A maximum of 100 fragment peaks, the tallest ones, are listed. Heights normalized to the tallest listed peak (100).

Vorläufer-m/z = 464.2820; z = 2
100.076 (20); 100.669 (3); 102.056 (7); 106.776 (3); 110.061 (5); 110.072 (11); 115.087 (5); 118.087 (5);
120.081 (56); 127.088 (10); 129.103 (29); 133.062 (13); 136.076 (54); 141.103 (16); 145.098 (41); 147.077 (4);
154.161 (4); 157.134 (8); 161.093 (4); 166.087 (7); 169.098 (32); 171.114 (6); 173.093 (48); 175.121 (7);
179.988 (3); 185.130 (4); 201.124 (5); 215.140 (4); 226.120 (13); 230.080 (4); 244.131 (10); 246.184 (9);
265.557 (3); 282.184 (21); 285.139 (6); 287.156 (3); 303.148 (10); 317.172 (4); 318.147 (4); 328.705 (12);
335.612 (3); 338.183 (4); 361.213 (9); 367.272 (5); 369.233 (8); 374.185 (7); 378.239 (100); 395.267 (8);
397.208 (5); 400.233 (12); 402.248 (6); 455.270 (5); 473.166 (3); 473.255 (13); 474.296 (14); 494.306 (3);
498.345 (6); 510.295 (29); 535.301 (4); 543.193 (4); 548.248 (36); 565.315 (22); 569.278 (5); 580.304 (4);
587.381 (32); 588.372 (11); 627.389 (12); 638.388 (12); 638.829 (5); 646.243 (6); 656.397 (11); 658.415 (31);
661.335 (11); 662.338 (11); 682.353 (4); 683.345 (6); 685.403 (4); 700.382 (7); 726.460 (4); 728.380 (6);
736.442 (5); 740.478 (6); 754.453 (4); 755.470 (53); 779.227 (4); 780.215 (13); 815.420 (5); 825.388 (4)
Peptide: ATPALLDKV (near certain, 99%)
Mods: none; Elemental formula: C42H74N10O13; Calculated monoisotopic mass: 926.5437 Da; Precursor error: +6.2 ppm; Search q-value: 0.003; Cleavage: one end was not made by the enzyme
Peak identities:
y1-H2O: 100.08
y1: 118.09
a2: 145.10
b2: 173.09
y2: 246.18
internal PAL: 282.18
y3: 361.21
y7-H2O(2+): 369.23
y7(2+): 378.24
internal PALL: 395.27
prec-H2O(2+): 455.27
y4: 474.30
internal PALLD: 510.30
y5: 587.38
internal PALLDK: 638.39
y6: 658.42
y7: 755.47

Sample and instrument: Taxonomy: Desulfofundulus sp. TPOSR. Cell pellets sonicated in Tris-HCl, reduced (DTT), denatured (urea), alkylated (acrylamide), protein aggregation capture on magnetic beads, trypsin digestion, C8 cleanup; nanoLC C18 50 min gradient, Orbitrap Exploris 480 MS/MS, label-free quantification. Recorded for this sample: strain: TPOSR (DSM 110707); genome: GCF_011393055.1; material: cells; treatment: methanol (20 mM) as electron donor; time: mid-exponential phase. Proteolytic enzyme: trypsin. Instrument: Orbitrap Exploris 480, HCD.